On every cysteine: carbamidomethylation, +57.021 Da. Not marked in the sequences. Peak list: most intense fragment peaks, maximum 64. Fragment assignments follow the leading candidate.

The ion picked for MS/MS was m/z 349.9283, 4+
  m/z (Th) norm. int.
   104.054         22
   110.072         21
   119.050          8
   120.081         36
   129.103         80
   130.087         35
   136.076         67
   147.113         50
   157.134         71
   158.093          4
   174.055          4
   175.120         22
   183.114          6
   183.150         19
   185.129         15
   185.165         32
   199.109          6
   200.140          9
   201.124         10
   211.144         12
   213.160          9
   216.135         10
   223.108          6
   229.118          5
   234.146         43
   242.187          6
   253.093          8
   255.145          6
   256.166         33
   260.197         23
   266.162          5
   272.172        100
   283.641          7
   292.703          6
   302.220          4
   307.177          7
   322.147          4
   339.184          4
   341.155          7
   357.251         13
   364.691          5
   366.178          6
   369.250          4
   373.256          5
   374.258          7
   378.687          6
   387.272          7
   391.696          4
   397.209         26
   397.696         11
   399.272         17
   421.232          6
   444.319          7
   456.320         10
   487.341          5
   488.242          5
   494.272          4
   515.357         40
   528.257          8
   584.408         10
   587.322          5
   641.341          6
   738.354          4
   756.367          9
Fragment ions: 104.054 imm(M); 110.072 imm(H); 120.081 imm(F); 129.103 y1-H2O; 130.087 y1-NH3; 136.076 imm(Y); 147.113 y1; 199.109 y3++; 201.124 a2; 216.135 y2-H2O; 229.118 b2; 234.146 y2; 366.178 b3; 378.687 b6++; 397.209 y3; 494.272 b4; 528.257 y4; 641.341 b5; 738.354 b6-H2O; 756.367 b6
Match: LDHKFDLMYSK, firm
Chemical formula: C64H97N15O18S
Precursor mass error: -1.1 ppm
Cleavages seen: 9 of 10
Species: Neurospora crassa
Order not fixed by the main ion series: L1-D2

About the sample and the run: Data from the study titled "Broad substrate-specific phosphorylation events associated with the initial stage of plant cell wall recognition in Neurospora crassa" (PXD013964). Source species: Neurospora crassa. Sample details: strain: FGSC 2489; genotype: wild type; medium: Vogel's salts, pre-grown on 2% sucrose; treatment: D-xylose; dose: 2 mM; time: 2 minute. The proteins were cleaved with trypsin. The instrument in this experiment was Q Exactive.